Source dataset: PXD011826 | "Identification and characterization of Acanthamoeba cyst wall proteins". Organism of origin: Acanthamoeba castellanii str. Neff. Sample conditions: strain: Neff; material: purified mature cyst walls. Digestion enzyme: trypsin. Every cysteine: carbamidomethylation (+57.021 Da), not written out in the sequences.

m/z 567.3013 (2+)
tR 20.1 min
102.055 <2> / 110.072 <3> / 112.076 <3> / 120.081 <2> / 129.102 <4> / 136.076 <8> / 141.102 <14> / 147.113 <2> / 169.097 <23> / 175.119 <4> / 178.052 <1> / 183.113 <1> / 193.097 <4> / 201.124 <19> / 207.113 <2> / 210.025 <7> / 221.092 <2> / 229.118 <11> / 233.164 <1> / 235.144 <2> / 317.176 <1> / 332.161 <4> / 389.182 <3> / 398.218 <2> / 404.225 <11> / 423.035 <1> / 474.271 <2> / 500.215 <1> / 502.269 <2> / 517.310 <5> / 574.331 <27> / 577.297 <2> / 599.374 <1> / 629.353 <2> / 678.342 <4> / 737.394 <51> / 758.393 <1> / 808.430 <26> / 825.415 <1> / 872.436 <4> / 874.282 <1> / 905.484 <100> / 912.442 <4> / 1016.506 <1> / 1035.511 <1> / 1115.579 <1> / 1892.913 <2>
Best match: VEPAYGLGATR [99%]
Precursor error: +0.3 ppm; Intensity explained: 84%; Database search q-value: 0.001; Protein match: Hsp20/alpha crystallin superfamily protein (ACA1_209250, L8GZP5); Location: 92-102; Species: Acanthamoeba castellanii; Peptide ends: one end was not made by the enzyme
Fragment annotation: {"E immonium": 102.055, "Y immonium": 136.076, "PA-CO internal": 141.102, "PA internal": 169.097, "y1": 175.119, "YG-CO internal": 193.097, "a2": 201.124, "YG internal": 221.092, "b2": 229.118, "PAY internal": 332.161, "PAYG internal": 389.182, "y4": 404.225, "PAYGL internal": 502.269, "y5": 517.310, "y6": 574.331, "y7": 737.394, "y8": 808.430, "y9": 905.484}